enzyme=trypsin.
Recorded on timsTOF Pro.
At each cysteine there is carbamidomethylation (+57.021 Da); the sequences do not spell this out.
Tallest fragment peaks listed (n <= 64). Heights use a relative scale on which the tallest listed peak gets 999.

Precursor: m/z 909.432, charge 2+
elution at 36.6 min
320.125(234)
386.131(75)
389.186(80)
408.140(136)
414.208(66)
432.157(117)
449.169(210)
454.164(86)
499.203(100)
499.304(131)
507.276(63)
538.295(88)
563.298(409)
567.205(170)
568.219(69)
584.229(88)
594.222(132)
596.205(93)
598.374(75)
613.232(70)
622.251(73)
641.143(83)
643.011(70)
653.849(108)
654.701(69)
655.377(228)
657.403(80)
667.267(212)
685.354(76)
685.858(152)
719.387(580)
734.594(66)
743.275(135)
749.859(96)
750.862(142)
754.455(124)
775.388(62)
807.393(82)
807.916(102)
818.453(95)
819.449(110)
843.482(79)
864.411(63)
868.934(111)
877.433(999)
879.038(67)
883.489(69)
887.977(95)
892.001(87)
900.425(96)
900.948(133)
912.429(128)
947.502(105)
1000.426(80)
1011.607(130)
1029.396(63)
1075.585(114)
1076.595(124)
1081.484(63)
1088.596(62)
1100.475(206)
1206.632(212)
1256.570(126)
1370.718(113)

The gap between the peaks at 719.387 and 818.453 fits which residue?
For a gap of 99.066, the match is valine (V), with residue mass 99.068.

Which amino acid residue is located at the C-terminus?
Residue: arginine (R).

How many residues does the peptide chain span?
16 residues long.

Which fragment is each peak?
563.298,y(5)+
719.387,y(7)+ +GV
818.453,y(8)+ +V
947.502,y(9)+ +E
1075.585,y(10)+ +K
538.295,y(10)++
1206.632,y(11)+ +M
685.354,y(12)++ +Y
749.859,y(13)++ +E
807.393,y(14)++ +D
320.125,b(3)+ +GFD
449.169,b(4)+ +E
743.275,b(6)+ +YM
1000.426,b(8)+ +KE
754.455,y(8)-CH4SO+
775.388,y(14)-CH4SO++
594.222,b(5)-H2O+
1081.484,b(9)-H2O+
877.433,precursor-CH4SO++
900.425,precursor-H2O++
389.186,int(MKE)
408.140,int(DEY)
1076.595,y(10)+ 13C

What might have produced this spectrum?
GFDEYMKEVGVGM[Oxidation]ALR (secure, 99%)

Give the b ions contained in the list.
b3, b4, b6 and b8.

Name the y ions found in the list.
y5, y7, y8, y9, y10, y11, y12, y13 and y14.

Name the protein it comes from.
Fatty acid binding protein 5 (FABP5, A0AC11D781), residues 18 to 33 (other genes whose proteins hold it: 1).